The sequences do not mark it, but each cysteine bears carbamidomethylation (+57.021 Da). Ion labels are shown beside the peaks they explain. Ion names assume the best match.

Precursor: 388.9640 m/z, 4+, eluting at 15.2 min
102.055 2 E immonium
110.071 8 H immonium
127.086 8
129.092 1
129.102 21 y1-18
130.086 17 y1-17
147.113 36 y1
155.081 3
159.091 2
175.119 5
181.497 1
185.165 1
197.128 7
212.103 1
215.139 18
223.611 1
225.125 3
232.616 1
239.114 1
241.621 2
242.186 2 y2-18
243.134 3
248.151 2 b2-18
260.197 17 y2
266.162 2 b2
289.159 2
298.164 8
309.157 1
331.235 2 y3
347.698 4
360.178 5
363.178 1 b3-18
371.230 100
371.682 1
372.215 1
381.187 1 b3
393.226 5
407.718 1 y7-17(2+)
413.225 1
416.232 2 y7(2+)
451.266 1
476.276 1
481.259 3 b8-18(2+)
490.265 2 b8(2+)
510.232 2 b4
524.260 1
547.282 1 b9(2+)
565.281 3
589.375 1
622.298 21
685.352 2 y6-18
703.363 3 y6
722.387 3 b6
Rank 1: HKDELVKENEALK
Confidence: 99%
Mods: none
Theoretical neutral mass: 1551.8257 Da
Precursor mass error: +0.8 ppm
Bonds covered: 10 of 12
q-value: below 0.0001
Measured neutral mass: 1551.827 Da
Residues whose order the peaks leave open: H1-K2, L5-V6

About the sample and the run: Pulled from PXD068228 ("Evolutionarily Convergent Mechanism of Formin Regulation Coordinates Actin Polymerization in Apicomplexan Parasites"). Organism: Toxoplasma gondii ME49. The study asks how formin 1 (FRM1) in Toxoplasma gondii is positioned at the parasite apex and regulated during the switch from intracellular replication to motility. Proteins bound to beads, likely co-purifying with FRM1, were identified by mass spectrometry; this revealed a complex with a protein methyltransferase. Conditions of this sample: strain: ME49; extract: in-gel tryptic digest. Digest: trypsin. Run on Orbitrap Eclipse.